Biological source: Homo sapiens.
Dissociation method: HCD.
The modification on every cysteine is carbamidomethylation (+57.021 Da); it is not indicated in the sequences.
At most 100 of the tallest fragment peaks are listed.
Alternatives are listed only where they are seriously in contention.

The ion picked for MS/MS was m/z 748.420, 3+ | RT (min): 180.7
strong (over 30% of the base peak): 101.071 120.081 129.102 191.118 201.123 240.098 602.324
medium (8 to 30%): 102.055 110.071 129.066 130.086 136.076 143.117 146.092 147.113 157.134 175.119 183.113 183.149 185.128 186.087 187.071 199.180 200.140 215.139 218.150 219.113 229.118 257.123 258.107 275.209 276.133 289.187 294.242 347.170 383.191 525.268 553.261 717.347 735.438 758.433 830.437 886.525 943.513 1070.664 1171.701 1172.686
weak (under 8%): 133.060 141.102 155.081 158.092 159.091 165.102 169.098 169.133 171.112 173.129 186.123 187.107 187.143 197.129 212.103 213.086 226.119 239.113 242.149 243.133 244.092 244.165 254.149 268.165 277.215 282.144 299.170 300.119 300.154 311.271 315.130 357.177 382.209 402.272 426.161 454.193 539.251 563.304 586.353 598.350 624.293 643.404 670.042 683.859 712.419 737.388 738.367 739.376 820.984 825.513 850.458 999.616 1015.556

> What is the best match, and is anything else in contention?
AFQQEGIANITALKDQLLAAK - 99%

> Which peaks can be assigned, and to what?
101.071 imm. Q; 102.055 imm. E; 120.081 imm. F; 129.102 y1-H2O; 130.086 y1-NH3; 147.113 y1; 191.118 a2; 200.140 y2-H2O; 201.123 y2-NH3; 218.150 y2; 219.113 b2; 242.149 GIA internal; 282.144 EGI-H2O internal; 289.187 y3; 299.170 IAN internal; 300.154 EGI internal; 315.130 QEG internal; 347.170 b3; 357.177 DQL internal; 402.272 y4; 586.353 y11^2; 643.404 y6; 735.438 y14^2; 758.433 y7; 886.525 y8; 999.616 y9; 1070.664 y10; 1171.701 y11

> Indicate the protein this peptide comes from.
Spectrin alpha chain, non-erythrocytic 1 (SPTAN1, Q13813), residues 2027 to 2047.

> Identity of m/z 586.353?
The peak at m/z 586.353 is assigned to y11^2, which represents the last 11 residues (TALKDQLLAAK), charge 2+.